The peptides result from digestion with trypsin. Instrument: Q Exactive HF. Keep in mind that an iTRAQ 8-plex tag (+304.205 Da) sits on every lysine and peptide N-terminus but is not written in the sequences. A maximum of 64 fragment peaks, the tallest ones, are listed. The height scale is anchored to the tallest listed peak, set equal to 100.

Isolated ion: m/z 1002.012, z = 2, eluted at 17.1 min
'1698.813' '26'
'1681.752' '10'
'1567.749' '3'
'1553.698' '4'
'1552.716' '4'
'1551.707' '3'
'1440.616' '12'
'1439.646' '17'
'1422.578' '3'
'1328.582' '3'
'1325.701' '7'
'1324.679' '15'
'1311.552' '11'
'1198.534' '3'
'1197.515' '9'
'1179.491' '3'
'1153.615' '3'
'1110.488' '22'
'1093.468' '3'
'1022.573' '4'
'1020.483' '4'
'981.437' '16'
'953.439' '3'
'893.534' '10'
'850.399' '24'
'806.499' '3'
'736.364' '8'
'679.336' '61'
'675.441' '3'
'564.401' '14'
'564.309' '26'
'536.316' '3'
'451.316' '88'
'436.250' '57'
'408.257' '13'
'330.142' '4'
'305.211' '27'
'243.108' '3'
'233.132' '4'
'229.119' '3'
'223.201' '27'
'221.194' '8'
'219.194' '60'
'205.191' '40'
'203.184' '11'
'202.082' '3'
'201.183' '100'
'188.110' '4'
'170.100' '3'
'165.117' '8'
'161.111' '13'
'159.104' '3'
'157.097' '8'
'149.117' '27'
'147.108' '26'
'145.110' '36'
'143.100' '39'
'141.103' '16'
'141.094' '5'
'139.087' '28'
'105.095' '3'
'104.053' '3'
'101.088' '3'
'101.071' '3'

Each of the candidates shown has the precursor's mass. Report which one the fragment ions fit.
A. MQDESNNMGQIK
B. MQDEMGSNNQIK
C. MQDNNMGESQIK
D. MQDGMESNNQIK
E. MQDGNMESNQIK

Answer: E
Tally of matched b and y ions: 10 for A, 12 for B, 10 for C, 13 for D and 18 for E.

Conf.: firm, 99%
Ion assignments:
- 451.316: y1
- 564.401: y2
- 806.499: y4
- 893.534: y5
- 1022.573: y6
- 1153.615: y7
- 1324.679: y9
- 1567.749: y11
- 436.250: b1
- 564.309: b2
- 679.336: b3
- 736.364: b4
- 850.399: b5
- 981.437: b6
- 1110.488: b7
- 1197.515: b8
- 1311.552: b9
- 1552.716: b11
- 675.441: y3-NH3
- 1093.468: b7-NH3
- 1179.491: b8-H2O
- 1422.578: b10-NH3
- 408.257: a1
- 536.316: a2
- 953.439: a6
- 202.082: int SN
- 243.108: int NQ
- 330.142: int SNQ
- 101.071: imm Q
- 104.053: imm M
- 305.211: tag ion